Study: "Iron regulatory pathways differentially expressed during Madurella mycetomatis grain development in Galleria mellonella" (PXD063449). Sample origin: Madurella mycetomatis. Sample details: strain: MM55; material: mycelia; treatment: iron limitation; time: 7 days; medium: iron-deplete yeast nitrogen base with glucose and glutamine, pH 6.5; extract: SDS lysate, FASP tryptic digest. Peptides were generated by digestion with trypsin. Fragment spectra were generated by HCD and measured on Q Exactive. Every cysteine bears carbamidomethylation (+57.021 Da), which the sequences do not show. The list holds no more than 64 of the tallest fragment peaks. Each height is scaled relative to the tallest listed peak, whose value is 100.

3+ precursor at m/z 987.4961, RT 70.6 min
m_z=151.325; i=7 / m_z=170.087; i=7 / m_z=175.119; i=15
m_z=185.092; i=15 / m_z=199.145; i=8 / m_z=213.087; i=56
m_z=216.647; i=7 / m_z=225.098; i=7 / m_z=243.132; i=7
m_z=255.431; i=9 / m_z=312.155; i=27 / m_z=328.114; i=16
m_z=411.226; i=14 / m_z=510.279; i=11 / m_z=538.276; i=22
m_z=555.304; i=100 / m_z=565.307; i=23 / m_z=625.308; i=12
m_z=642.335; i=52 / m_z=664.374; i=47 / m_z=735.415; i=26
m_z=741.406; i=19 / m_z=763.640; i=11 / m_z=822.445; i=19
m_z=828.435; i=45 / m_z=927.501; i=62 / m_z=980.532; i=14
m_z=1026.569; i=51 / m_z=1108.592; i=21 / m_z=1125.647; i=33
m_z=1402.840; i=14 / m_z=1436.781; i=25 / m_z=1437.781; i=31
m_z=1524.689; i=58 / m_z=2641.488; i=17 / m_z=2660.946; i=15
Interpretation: HGISGLVASGTGADDADPDVVVVSVSPPWR
Match probability: 99%
Other contenders: n/a
Mods: none | Molecular formula: C129H202N36O44 | Calculated monoisotopic mass: 2959.4676 Da | Mass error: -0.4 ppm | Intensity explained: 84% | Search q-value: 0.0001 | Source protein: Endothelin-converting enzyme 1 (MMYC01_201511, A0A175WEE0) | Residues: 229-258 | Taxon: Madurella mycetomatis | Neutral mass: 2959.466 Da | Residues whose order the peaks leave open: H1-L6, G10-D17, P18-V20, P27-W29
What each peak is: 175.119 [y1] | 185.092 [SP internal] | 199.145 [VV internal] | 213.087 [DP internal] | 312.155 [PDV internal] | 328.114 [DPD internal] | 411.226 [PDVV internal] | 538.276 [y4-NH3] | 555.304 [y4] | 565.307 [b6] | 625.308 [y5-NH3] | 642.335 [y5] | 664.374 [b7] | 735.415 [b8] | 741.406 [y6] | 822.445 [b9] | 828.435 [y7] | 927.501 [y8] | 1026.569 [y9] | 1125.647 [y10] | 1436.781 [y13] | 1437.781 [y13 M+1] | 1524.689 [b17]